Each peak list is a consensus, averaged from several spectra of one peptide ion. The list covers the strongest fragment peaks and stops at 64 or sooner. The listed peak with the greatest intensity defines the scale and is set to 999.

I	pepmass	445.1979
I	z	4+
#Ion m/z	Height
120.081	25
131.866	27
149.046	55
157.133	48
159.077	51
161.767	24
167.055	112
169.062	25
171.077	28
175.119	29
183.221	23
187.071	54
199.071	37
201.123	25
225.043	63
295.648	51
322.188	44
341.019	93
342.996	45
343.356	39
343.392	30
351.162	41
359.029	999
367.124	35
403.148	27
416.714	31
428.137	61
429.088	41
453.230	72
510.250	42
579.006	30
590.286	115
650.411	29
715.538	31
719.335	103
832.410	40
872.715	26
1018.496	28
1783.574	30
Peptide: EGSEEDLDALEHMFR (prob. 0.99)
Elemental formula: C74H112N20O29S | Cleavages seen: 9 of 14 | Taxon: Homo sapiens
Annotated peaks: 175.119 (y1) | 322.188 (y2) | 453.230 (y3) | 590.286 (y4) | 295.648 (y4^2+) | 719.335 (y5) | 832.410 (y6) | 416.714 (y6^2+) | 1018.496 (y8) | 187.071 (b2) | 403.148 (b4) | 351.162 (y5-18^2+) | 169.062 (b2-18) | 159.077 (a2) | 120.081 (immonium F)

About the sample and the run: The origin of the sample is Homo sapiens. Method used for fragmentation: HCD.